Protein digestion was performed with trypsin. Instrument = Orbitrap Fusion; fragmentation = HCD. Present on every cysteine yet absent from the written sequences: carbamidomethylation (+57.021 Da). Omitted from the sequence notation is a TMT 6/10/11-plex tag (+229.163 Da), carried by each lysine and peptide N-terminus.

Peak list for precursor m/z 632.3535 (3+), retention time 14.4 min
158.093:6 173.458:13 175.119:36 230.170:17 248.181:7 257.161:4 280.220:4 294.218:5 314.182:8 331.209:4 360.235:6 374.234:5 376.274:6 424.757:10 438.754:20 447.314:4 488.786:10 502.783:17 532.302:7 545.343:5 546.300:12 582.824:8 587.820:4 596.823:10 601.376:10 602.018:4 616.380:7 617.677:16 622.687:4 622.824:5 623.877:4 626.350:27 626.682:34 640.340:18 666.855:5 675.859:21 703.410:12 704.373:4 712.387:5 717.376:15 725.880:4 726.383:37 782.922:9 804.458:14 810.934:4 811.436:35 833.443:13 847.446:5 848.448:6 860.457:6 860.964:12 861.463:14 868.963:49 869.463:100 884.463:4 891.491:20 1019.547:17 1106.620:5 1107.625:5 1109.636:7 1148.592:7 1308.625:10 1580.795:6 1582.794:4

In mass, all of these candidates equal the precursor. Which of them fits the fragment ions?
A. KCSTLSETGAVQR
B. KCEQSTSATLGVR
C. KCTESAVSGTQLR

The answer is B. Matched b and y ions: 6 for A, 22 for B and 7 for C.

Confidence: confident
What each peak is:
175.12	y1
331.21	y3
545.34	y5
616.38	y6
703.41	y7
804.46	y8
891.49	y9
1019.55	y10
1148.59	y11
1308.63	y12
294.22	b1^2+
374.23	b2^2+
438.75	b3^2+
502.78	b4^2+
546.30	b5^2+
596.82	b6^2+
640.34	b7^2+
675.86	b8^2+
726.38	b9^2+
782.92	b10^2+
811.44	b11^2+
860.96	b12^2+
158.09	y1-17
257.16	y2-17
314.18	y3-17
587.82	b6-18^2+
666.86	b8-18^2+
717.38	b9-18^2+
626.35	p-18^3+
626.68	p-17^3+
230.17	cleaved tag
861.46	b12^2+ isotope